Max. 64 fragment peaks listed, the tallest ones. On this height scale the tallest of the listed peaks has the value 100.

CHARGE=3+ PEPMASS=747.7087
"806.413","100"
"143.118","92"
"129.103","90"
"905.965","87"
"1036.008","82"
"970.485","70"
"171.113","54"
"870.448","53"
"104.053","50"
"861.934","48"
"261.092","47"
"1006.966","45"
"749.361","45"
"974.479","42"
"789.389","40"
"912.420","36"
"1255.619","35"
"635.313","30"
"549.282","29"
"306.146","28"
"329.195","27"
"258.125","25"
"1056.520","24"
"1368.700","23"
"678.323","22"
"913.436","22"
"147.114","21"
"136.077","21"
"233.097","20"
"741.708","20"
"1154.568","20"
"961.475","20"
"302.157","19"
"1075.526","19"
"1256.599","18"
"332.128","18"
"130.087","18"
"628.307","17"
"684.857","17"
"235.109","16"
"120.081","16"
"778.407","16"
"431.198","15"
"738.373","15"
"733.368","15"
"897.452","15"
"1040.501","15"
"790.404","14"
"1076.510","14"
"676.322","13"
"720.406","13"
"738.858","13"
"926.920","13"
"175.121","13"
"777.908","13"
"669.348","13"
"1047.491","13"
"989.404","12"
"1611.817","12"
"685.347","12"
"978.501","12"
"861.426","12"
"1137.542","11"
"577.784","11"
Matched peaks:
m/z 104.053: imm(M)
m/z 136.077: imm(Y)
m/z 143.118: a_2
m/z 171.113: b_2
m/z 175.121: y_1
m/z 233.097: ME-28 internal
m/z 235.109: YA internal
m/z 261.092: ME internal
m/z 302.157: b_3
m/z 329.195: y_3
m/z 332.128: MEA internal
m/z 431.198: b_4
m/z 549.282: y_5
m/z 577.784: y_10^2
m/z 628.307: y_11^2
m/z 678.323: y_6
m/z 684.857: y_12^2
m/z 738.373: b_14-17^2
m/z 741.708: precursor-18^3
m/z 749.361: y_7
m/z 777.908: y_14^2
m/z 778.407: y_14^2+i
m/z 806.413: y_15^2
m/z 861.426: y_16-18^2
m/z 861.934: y_16-17^2
m/z 870.448: y_16^2
m/z 897.452: y_17-17^2
m/z 905.965: y_17^2
m/z 912.420: y_8
m/z 961.475: y_18-18^2
m/z 970.485: y_18^2
m/z 1036.008: y_19^2
m/z 1040.501: y_9
m/z 1137.542: y_10-17
m/z 1154.568: y_10
m/z 1255.619: y_11
m/z 1368.700: y_12
m/z 1611.817: y_15
Candidate peptides:
- AVMEAQGSVLTNKYAEGYPGR [99%]
Mods: none
Mass error: +6.6 ppm
Cleavages seen: 16 of 20
Stretches of unproven order: A1-V2, S8-V9, G17-Y18, P19-G20

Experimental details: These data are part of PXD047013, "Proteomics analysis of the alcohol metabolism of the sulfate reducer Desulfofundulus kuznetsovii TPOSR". Sample organism: Desulfofundulus sp. TPOSR. Recorded for this sample: strain: TPOSR (DSM 110707); genome: GCF_011393055.1; material: cells; treatment: lactate (20 mM) as electron donor; time: mid-exponential phase. Digested with trypsin. The mass spectrometer used was Orbitrap Exploris 480, with HCD as the fragmentation method.